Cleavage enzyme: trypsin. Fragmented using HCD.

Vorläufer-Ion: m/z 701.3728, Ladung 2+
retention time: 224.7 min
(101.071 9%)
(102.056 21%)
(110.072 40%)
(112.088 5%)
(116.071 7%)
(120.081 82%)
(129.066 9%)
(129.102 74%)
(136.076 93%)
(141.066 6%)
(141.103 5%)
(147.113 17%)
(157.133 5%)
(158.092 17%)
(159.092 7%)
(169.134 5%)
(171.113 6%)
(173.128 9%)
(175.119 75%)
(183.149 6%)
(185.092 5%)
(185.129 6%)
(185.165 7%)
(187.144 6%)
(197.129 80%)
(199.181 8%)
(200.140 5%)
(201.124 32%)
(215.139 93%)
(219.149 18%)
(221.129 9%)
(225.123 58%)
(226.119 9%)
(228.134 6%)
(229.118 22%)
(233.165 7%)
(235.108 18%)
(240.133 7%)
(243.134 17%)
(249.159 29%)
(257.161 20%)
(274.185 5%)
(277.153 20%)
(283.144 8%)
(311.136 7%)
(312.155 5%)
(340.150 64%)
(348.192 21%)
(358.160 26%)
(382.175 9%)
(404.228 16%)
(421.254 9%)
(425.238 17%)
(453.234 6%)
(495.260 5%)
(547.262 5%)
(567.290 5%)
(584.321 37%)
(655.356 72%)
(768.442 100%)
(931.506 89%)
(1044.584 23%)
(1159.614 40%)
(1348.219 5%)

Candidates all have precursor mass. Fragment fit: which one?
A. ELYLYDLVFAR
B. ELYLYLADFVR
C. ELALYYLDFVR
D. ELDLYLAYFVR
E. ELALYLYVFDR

Choice D, ELDLYLAYFVR.

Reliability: confident
Labelled peaks:
102.056  a1
112.088  immonium R-NH3
120.081  immonium F
136.076  immonium Y
157.133  int. LA-CO
158.092  y1-NH3
175.119  y1
185.129  int. LA
201.124  int. LD-CO
215.139  a2
225.123  b2-H2O
229.118  int. LD
235.108  int. AY
243.134  b2
249.159  int. LY-CO
257.161  y2-NH3
274.185  y2
277.153  int. LY
340.150  b3-H2O
348.192  int. YLA
358.160  b3
382.175  int. AYF
404.228  y3-NH3
421.254  y3
453.234  b4-H2O
495.260  int. LAYF
567.290  y4-NH3
584.321  y4
655.356  y5
768.442  y6
931.506  y7
1044.584  y8
1159.614  y9